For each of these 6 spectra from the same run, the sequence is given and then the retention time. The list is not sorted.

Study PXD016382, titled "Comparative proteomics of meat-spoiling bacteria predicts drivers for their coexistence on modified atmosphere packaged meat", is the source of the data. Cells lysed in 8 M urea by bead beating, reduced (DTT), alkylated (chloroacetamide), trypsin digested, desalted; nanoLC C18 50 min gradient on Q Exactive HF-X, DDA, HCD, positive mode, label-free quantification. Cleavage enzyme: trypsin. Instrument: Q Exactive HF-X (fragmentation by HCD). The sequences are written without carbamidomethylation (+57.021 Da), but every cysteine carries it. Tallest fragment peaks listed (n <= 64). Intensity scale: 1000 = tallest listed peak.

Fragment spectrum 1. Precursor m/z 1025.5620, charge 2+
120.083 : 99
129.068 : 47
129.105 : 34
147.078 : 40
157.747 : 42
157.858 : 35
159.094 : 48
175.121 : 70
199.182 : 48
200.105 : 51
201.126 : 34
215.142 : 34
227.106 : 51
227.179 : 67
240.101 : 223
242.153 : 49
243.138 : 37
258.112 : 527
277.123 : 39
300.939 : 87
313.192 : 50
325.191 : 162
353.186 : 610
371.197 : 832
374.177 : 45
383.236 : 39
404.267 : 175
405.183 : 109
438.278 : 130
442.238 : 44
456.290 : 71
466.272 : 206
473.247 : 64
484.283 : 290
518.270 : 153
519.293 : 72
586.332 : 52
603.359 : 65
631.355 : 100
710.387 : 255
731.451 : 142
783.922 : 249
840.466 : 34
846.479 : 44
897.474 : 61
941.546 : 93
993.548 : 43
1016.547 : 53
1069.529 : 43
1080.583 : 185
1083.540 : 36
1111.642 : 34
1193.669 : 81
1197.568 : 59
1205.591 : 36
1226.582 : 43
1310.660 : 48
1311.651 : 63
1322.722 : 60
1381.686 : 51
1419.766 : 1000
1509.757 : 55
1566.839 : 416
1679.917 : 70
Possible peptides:
1. EQLIFPEISFDLVDKTR (99%)
Peak annotations:
imm. F 120.083
y1+ 175.121
LI-CO internal 199.182
IS internal 201.126
EI-CO internal 215.142
PE internal 227.106
LI internal 227.179
b2-H2O+ 240.101
QL internal 242.153
EI internal 243.138
b2+ 258.112
b3-H2O+ 353.186
b3+ 371.197
FPE internal 374.177
y3+ 404.267
a4+ 456.290
b4-H2O+ 466.272
b4+ 484.283
y4+ 519.293
a5+ 603.359
b5+ 631.355
y12++ 710.387
y6+ 731.451
y13++ 783.922
y14++ 840.466
y7+ 846.479
y8+ 993.548
prec-H2O++ 1016.547
y9+ 1080.583
y10+ 1193.669
y11+ 1322.722
y12+ 1419.766
y13+ 1566.839
y14+ 1679.917
Elution time: 62.0 minutes

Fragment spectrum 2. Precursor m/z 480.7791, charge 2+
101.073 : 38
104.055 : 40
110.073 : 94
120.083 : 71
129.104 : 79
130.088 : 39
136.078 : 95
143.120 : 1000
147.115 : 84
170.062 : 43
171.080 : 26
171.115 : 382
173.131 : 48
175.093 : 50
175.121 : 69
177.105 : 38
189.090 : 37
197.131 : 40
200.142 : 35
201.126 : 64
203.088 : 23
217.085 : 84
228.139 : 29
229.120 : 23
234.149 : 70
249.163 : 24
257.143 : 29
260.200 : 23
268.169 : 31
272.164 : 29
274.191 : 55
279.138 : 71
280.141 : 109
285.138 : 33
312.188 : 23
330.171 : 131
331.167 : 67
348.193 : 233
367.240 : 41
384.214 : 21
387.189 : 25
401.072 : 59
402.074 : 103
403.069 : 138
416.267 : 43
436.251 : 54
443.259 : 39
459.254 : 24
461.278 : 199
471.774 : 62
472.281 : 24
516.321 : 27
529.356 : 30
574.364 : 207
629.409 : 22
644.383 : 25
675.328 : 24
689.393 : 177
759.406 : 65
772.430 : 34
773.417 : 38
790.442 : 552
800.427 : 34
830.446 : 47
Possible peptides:
1. AVTDIINSK (99%)
Peak annotations:
y1-H2O+ 129.104
y1-NH3+ 130.088
a2+ 143.120
y1+ 147.115
b2+ 171.115
VT-CO internal 173.131
TD-CO internal 189.090
IN-CO internal 200.142
VT internal 201.126
TD internal 217.085
IN internal 228.139
DI internal 229.120
y2+ 234.149
b3+ 272.164
TDI internal 330.171
y3-NH3+ 331.167
y3+ 348.193
b4+ 387.189
y8-H2O++ 436.251
TDII internal 443.259
y4+ 461.278
prec-H2O++ 471.774
y5+ 574.364
y6+ 689.393
y7-H2O+ 772.430
y7-NH3+ 773.417
y7+ 790.442
Likely also present: MADDIIAGR, charge 2, m/z 481.25; its peaks: y1+ 175.121, b2+ 203.088, y4+ 416.267, y5+ 529.356, y6+ 644.383, y7+ 759.406, y8+ 830.446
Elution time: 39.1 minutes

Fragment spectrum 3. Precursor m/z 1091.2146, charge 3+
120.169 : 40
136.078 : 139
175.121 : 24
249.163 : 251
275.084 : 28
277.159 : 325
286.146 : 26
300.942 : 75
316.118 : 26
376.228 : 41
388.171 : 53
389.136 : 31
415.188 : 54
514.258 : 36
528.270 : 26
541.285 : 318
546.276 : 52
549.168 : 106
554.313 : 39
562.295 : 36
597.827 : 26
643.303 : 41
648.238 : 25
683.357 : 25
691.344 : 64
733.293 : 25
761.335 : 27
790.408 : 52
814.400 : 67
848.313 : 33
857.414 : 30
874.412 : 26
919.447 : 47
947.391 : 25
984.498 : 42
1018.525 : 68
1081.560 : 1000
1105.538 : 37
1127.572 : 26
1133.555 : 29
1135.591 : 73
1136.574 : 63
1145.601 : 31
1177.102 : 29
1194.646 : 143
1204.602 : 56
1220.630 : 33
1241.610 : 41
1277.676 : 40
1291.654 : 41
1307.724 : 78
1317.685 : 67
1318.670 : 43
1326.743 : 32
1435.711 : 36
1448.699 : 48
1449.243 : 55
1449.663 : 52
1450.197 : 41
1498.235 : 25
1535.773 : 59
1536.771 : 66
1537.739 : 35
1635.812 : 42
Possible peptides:
1. YLVGEEVEVDAICDGTDVLIPGIMEHIER (99%)
Peak annotations:
imm. Y 136.078
y1+ 175.121
a2+ 249.163
b2+ 277.159
VGE internal 286.146
GEE internal 316.118
b3+ 376.228
DGTD internal 389.136
VGEE internal 415.188
y9++ 541.285
y4+ 554.313
b5+ 562.295
y10++ 597.827
y5+ 683.357
b6+ 691.344
b7+ 790.408
y6+ 814.400
b8+ 919.447
y8+ 984.498
b9+ 1018.525
y9+ 1081.560
b10+ 1133.555
y21++ 1177.102
y10+ 1194.646
y22++ 1241.610
y11+ 1307.724
b12+ 1317.685
y26++ 1448.699
y27++ 1498.235
Elution time: 66.6 minutes

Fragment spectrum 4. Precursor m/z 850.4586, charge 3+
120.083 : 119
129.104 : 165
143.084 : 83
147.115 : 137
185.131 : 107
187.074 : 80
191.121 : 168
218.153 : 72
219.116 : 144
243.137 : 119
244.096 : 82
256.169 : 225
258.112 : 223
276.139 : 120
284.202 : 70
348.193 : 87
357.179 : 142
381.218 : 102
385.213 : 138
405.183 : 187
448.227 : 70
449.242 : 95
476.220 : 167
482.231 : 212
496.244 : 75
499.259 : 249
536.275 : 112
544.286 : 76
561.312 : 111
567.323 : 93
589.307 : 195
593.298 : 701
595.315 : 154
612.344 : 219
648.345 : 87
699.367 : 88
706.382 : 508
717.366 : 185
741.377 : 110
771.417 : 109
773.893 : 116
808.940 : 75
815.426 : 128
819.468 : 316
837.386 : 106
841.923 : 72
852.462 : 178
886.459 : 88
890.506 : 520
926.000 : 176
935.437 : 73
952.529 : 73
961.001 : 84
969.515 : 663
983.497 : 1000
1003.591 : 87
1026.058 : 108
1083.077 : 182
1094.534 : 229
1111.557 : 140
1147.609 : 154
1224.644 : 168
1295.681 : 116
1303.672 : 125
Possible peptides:
1. AAIENISFSANKGDQIAIIGSTGSGK (99%)
Peak annotations:
imm. F 120.083
y1-H2O+ 129.104
b2+ 143.084
y1+ 147.115
AI internal 185.131
IE internal 243.137
EN internal 244.096
b3+ 256.169
IIG internal 284.202
y4+ 348.193
IEN internal 357.179
b4+ 385.213
y5+ 449.242
b5-NH3+ 482.231
b5+ 499.259
y6+ 536.275
y7+ 593.298
b6-NH3+ 595.315
b6+ 612.344
y8+ 706.382
b15++ 773.893
y17++ 808.940
y9+ 819.468
y18++ 852.462
y10+ 890.506
y19++ 926.000
y20-NH3++ 961.001
y20++ 969.515
y11+ 1003.591
y21++ 1026.058
y22++ 1083.077
y23++ 1147.609
b13+ 1303.672
Elution time: 50.8 minutes

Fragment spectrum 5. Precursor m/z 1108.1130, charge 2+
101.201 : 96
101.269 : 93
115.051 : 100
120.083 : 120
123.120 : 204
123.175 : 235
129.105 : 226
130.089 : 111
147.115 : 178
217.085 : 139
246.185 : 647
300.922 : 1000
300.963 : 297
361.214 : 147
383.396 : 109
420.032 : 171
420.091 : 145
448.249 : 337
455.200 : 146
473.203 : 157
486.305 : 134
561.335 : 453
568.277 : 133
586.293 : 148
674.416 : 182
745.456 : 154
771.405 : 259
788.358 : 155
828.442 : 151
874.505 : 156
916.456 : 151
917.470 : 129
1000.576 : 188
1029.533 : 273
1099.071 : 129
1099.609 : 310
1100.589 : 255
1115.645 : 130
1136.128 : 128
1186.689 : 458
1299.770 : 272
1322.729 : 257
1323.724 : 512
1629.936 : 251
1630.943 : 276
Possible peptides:
1. SEGQALSDKIAQLEAILSDVK (99%)
Peak annotations:
y1-H2O+ 129.105
y1-NH3+ 130.089
y1+ 147.115
b2+ 217.085
y2+ 246.185
y3+ 361.214
y4+ 448.249
b5-H2O+ 455.200
b5+ 473.203
y5+ 561.335
b6-H2O+ 568.277
b6+ 586.293
y6+ 674.416
y7+ 745.456
b15++ 771.405
b8+ 788.358
y8+ 874.505
b9+ 916.456
b10+ 1029.533
prec-NH3++ 1099.609
b11+ 1100.589
y10+ 1115.645
y11+ 1186.689
y12+ 1299.770
b13-H2O+ 1323.724
y15+ 1629.936
y15+ iso1 1630.943
Elution time: 66.9 minutes

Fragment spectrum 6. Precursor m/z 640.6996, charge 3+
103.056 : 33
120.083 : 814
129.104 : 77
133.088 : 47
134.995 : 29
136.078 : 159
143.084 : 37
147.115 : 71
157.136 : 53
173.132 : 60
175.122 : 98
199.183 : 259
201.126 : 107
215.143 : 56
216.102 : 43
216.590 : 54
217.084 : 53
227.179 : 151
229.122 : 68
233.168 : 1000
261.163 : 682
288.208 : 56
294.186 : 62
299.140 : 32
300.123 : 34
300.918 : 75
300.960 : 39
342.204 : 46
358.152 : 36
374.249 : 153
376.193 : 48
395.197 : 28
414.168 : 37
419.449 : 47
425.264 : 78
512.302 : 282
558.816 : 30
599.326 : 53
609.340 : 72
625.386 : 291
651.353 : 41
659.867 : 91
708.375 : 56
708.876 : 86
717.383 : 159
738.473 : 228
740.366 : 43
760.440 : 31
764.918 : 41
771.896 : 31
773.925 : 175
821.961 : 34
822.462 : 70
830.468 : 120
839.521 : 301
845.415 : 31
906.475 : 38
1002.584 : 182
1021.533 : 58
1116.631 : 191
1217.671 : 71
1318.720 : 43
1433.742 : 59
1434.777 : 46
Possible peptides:
1. FLLLDTTNYTILSHLR (99%)
Peak annotations:
imm. F 120.083
imm. Y 136.078
LS-CO internal 173.132
y1+ 175.122
LL-CO internal 199.183
LS internal 201.126
TI internal 215.143
TN internal 216.102
DT internal 217.084
LL internal 227.179
LD internal 229.122
a2+ 233.168
b2+ 261.163
y2+ 288.208
LLD internal 342.204
b3+ 374.249
y3+ 425.264
y4+ 512.302
y9++ 558.816
y10++ 609.340
y5+ 625.386
y11-NH3++ 651.353
y11++ 659.867
y12-H2O++ 708.375
y12-NH3++ 708.876
y12++ 717.383
y6+ 738.473
y13-H2O++ 764.918
y13++ 773.925
y14-NH3++ 821.961
y14++ 830.468
y7+ 839.521
y8+ 1002.584
y9+ 1116.631
y10+ 1217.671
y11+ 1318.720
y12+ 1433.742
Elution time: 61.8 minutes